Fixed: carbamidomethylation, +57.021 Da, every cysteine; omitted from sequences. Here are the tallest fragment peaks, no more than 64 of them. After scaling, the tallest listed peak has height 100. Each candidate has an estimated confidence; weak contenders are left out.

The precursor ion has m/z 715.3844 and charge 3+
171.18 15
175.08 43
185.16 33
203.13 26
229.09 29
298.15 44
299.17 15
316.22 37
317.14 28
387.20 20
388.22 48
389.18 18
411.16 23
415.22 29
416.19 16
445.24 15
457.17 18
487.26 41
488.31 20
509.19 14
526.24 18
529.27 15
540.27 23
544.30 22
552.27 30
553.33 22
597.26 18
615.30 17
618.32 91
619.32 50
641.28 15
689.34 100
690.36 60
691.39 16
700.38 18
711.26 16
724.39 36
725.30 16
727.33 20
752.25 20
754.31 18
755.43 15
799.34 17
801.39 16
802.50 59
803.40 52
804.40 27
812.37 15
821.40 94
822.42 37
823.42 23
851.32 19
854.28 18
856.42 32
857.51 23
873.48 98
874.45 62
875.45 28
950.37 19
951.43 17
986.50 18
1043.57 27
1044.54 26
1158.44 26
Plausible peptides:
1. TTLVEPTSGNTGIALAMVAAAR (99%)
Theoretical neutral mass: 2143.1307 Da; Explained intensity: 53%; Cleavages seen: 15 of 21; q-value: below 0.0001; Protein match: Cysteine synthase (Tery_1235, Q116I9); Position in protein: 68-89; Measured neutral mass: 2143.131 Da; Order not fixed by the main ion series: T7-T11
Fragment matches:
- 689.34: y7
- 873.48: y9
- 618.32: y6
- 874.45: y9 M+1
- 802.50: y8
- 388.22: y4
- 298.15: b3-H2O
- 175.08: y1
- 487.26: y5
- 316.22: b3
- 724.39: b7-H2O
- 856.42: y9-NH3 or y18-H2O++
- 229.09: y2-NH3
- 415.22: b4
- 317.14: y3
- 1043.57: y11
- 203.13: b2
- 1158.44: b12
- 544.30: b5
- 752.25: y16++
- 387.20: a4
- 986.50: y10
- 389.18: y4 M+1
- 526.24: b5-H2O
- 801.39: a8 or y17++
- 725.30: b7-H2O M+1
- 641.28: b6

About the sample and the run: The sample was taken from Trichodesmium erythraeum IMS101. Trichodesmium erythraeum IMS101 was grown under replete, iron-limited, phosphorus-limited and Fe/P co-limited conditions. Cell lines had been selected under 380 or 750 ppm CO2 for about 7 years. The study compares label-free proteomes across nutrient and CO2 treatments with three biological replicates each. Conditions of this sample: strain: IMS101. Enzymatic digestion was performed using trypsin. Mass spectrometer used: Orbitrap Fusion. Fragment m/z values are accurate only to about 0.5.